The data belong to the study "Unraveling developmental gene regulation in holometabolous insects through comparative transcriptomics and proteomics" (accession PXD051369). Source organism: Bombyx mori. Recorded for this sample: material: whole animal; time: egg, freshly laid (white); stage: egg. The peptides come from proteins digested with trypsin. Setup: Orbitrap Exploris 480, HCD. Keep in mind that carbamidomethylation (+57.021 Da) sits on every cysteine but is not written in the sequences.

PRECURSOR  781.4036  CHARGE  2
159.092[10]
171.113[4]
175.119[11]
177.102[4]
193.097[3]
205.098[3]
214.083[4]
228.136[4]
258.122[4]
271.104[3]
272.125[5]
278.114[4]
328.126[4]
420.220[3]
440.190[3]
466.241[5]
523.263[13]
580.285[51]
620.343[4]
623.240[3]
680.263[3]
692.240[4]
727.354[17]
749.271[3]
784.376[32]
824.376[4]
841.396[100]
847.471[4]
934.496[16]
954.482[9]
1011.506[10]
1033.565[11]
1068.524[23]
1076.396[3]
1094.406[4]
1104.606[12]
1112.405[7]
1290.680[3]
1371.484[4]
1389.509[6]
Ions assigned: 934.496 is y9, 1104.606 is y11, 1033.565 is y10, 175.119 is y1, 159.092 is Imm-W, 272.125 is b3, 620.343 is y6, 847.471 is y8, 440.190 is b4-H2O, 420.220 is y4, 1290.680 is y12
Putative peptide: EAAWAVSNLSISGTR
Chance of being right: 0.99
Modified residues: none; Elemental formula: C67H108N20O23; Calculated mass: 1560.7896 Da; Precursor mass error: +1.9 ppm; Neutral mass: 1560.793 Da; Order not shown by the fragments: E1-A3, N8-L9, S10-I11, S12-T14